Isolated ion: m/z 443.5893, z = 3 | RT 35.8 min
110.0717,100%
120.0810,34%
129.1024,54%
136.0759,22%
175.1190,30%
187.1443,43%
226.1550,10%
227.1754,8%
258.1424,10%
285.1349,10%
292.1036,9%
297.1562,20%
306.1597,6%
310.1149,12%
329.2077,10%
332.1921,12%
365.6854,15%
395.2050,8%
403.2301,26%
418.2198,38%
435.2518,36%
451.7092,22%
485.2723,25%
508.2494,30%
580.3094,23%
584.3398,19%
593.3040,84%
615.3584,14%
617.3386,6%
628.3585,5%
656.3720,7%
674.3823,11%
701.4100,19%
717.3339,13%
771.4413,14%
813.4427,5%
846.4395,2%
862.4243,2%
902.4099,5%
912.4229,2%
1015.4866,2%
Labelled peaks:
m/z 129.1024: y1-H2O
m/z 403.2301: y4
m/z 485.2723: b5
m/z 584.3398: b6
m/z 332.1921: y3
m/z 674.3823: y7
m/z 258.1424: y2-NH3
m/z 656.3720: y7-H2O
m/z 813.4427: b9
Candidate: KGLGEVAGTIAGQK, probability 0.90
Formula: C57H101N17O19
Monoisotopic mass: 1327.7460 Da
Precursor mass error: +0.1 ppm
Intensity explained: 21%
Cleavages seen: 6 of 13
Residues the ladder does not order: K1-E5, G8-T9, G12-K14

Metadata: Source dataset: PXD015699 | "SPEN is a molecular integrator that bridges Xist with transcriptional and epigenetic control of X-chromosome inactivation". Sample source (organism): Mus musculus. Sample conditions: material: nuclear extract; extract: GFP-trap immunoprecipitate. Peptides were generated by digestion with trypsin. Note that the data were acquired on Q Exactive HF-X with HCD fragmentation.